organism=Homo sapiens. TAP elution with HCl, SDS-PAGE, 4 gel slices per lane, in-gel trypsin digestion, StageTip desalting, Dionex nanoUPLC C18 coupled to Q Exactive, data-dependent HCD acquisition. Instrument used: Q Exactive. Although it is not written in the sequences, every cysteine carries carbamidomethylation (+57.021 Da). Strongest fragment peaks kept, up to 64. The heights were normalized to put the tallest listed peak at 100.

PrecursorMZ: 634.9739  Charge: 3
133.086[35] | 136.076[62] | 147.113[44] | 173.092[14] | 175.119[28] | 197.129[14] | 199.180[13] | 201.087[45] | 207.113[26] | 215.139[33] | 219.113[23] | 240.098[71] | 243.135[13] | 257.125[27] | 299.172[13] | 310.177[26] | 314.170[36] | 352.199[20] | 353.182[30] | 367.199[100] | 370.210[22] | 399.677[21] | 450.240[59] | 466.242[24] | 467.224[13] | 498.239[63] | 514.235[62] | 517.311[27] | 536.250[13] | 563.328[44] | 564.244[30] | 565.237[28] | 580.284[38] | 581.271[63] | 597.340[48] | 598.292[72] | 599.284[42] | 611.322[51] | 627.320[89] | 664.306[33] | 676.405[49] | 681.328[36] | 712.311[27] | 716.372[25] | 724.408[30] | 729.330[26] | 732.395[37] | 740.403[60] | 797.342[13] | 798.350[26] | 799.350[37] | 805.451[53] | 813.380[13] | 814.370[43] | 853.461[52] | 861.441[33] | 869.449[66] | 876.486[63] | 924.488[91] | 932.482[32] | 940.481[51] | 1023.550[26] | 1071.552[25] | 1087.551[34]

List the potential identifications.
{"QQLNNMSFAEIIM[+15.9949]GYK": 0.99}

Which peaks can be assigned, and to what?
imm(Y) = 136.076, y1 = 147.113, AE-CO internal = 173.092, AE internal = 201.087, EI-CO internal = 215.139, FA internal = 219.113, b2-NH3 = 240.098, EI internal = 243.135, b2 = 257.125, y2 = 310.177, AEI internal = 314.170, b3-H2O = 352.199, b3-NH3 = 353.182, y3 = 367.199, b3 = 370.210, y4-CH4SO = 450.240, b4-H2O = 466.242, b4-NH3 = 467.224, y4 = 514.235, y5-CH4SO = 563.328, b5-H2O = 580.284, b5-NH3 = 581.271, b5 = 598.292, y5 = 627.320, y6-CH4SO = 676.405, b6-NH3 = 712.311, b6 = 729.330, y6 = 740.403, b7-H2O = 798.350, b7-NH3 = 799.350, y7-CH4SO = 805.451, y7 = 869.449, y8-CH4SO = 876.486, y8 = 940.481, y9-CH4SO = 1023.550, y9 = 1087.551